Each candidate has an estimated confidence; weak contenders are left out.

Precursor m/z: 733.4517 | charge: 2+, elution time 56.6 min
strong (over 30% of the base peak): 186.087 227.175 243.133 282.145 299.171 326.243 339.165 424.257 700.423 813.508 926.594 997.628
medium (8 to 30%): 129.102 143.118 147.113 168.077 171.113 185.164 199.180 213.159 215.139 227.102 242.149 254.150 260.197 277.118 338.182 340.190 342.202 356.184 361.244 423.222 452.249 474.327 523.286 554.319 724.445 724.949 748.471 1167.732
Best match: QGLGIALLPELTLK
Est. probability: 0.99
Other possibilities: nothing close
Modifications: none
Chemical formula: C68H120N16O19
Calculated monoisotopic mass: 1464.8916 Da
Intensity explained: 78%
Cleavages seen: 10 of 13
Precursor neutral mass: 1464.889 Da
Annotated peaks:
129.102 → y_1-H2O
143.118 → int. GL-CO
147.113 → y_1
168.077 → b_2-H2O
171.113 → int. GL
186.087 → b_2
199.180 → int. LL-CO
215.139 → int. LT
227.102 → int. PE
227.175 → int. LL
242.149 → int. GIA
243.133 → int. EL
260.197 → y_2
282.145 → b_3-NH3
299.171 → b_3
338.182 → b_4-H2O
339.165 → b_4-NH3
361.244 → y_3
452.249 → b_5-NH3
474.327 → y_4
523.286 → b_6-NH3
554.319 → int. PELTL
700.423 → y_6
724.445 → precursor-H2O 2+
724.949 → precursor-H2O 2+ 13C
748.471 → b_8-H2O
813.508 → y_7
926.594 → y_8
997.628 → y_9
1167.732 → y_11

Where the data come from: Derived from Salmonella enterica subsp. enterica serovar Cerro. The sample: strain: Cerro 87; material: cell lysate pull-down; medium: LB; treatment: PT-modified DNA probe B12 pull-down. The enzyme used for digestion was trypsin. Instrument of acquisition: Q Exactive.